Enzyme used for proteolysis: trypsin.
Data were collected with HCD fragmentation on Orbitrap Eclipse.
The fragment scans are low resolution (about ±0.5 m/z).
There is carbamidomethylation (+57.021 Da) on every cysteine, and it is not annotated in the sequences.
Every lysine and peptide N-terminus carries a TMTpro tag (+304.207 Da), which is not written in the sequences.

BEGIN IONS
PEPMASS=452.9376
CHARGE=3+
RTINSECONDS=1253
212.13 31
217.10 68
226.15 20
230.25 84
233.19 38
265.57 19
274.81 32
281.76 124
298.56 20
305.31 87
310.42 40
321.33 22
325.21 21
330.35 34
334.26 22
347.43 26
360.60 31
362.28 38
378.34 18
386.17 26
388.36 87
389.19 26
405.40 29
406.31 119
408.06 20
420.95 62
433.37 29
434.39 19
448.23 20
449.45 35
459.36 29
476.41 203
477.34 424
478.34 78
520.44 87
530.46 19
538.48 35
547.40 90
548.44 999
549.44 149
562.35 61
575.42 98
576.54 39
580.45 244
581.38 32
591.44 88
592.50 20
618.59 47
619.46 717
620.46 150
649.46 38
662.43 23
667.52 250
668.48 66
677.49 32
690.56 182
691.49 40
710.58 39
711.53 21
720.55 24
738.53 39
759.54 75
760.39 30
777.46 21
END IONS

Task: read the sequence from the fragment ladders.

The precursor at m/z 452.9376 with charge 3+ has a neutral mass of 1355.791 Da.

Beginning at water plus a proton (19.018), read the y ions from the C-terminus:
y2 580.45: +561.43 = a gap (could be E + K(+304.21), in either order)
y3 667.52: +87.07 = S
y4 738.53: +71.01 = A
Intact peptide (MH+) less the final y ion: 618.27 = a gap (could be Q + W, after taking off the terminal +304.21, in either order)

b series, reading in from the N-terminus, initial value a proton (1.007):
b1 406.31: +405.30 = T with the terminal +304.21
b2 477.34: +71.03 = A
b3 548.44: +71.10 = A
b4 619.46: +71.02 = A
b5 690.56: +71.10 = A
b6 777.46: +86.90 = S
MH+ - H2O - last b ion: 561.33 = a gap (could be E + K(+304.21), in either order)

The steps fix TAAAAS[gap 561.43], where a mass stands for residues that they leave open.

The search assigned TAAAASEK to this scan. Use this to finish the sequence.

561.43 = EK(tmtpro) (calculated 561.345)
Whole peptide: calculated 1355.791 Da, measured 1355.791.

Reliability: firm, 99%
Annotated peaks:
y2	580.45
y3	667.52
y4	738.53
y5 2+	405.40
y7 2+	476.41
b1	406.31
b2	477.34
b3	548.44
b4	619.46
b5	690.56
b6	777.46
y1-H2O	433.37
y3-H2O	649.46
b2-H2O	459.36
b6-H2O	759.54
a1	378.34
a2	449.45
a3	520.44
b2 isotope	478.34
b3 isotope	549.44
y2 isotope	581.38
b4 isotope	620.46
y3 isotope	668.48
b5 isotope	691.49
b6-H2O isotope	760.39